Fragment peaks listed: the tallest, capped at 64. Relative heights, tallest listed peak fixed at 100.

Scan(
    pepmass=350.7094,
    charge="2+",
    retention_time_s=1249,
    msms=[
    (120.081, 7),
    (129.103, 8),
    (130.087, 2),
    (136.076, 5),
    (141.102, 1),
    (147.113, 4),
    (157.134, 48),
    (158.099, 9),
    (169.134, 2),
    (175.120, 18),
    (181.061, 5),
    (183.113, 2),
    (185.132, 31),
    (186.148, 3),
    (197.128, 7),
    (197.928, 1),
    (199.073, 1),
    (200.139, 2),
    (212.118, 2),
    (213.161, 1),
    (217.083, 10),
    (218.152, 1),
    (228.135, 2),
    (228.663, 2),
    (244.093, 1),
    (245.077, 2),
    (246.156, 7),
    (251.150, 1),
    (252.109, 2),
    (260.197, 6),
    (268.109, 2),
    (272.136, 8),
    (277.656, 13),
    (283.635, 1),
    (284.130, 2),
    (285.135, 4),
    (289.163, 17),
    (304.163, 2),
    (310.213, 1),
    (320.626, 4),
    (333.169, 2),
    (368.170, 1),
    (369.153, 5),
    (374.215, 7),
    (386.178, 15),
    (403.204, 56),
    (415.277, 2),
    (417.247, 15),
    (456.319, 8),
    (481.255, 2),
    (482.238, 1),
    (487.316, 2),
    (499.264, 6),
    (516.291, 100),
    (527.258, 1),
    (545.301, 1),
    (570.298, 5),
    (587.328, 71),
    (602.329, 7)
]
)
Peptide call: LALNGGR
Match confidence: very high, 99%
Mods: none
Theoretical neutral mass: 699.4028 Da
Precursor mass error: +2.1 ppm
Explained intensity: 68%
Source protein: 3-methylmercaptopropionyl-CoA dehydrogenase (BruAb2_0437, Q578S3)
Order not fixed by the main ion series: none
Interpreted peaks:
516.291	y5
587.328	y6
403.204	y4
157.134	a2
185.132	b2
175.120	y1
289.163	y3
386.178	y4-NH3
272.136	y3-NH3
499.264	y5-NH3
570.298	y6-NH3
228.135	internal LN
200.139	internal LN-CO

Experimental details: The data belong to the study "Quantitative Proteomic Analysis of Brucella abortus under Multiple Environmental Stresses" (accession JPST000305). The analysed material came from Brucella abortus. Conditions of this sample: strain: 104-M; material: cells. The protease here was trypsin. The mass spectrometer was Q Exactive.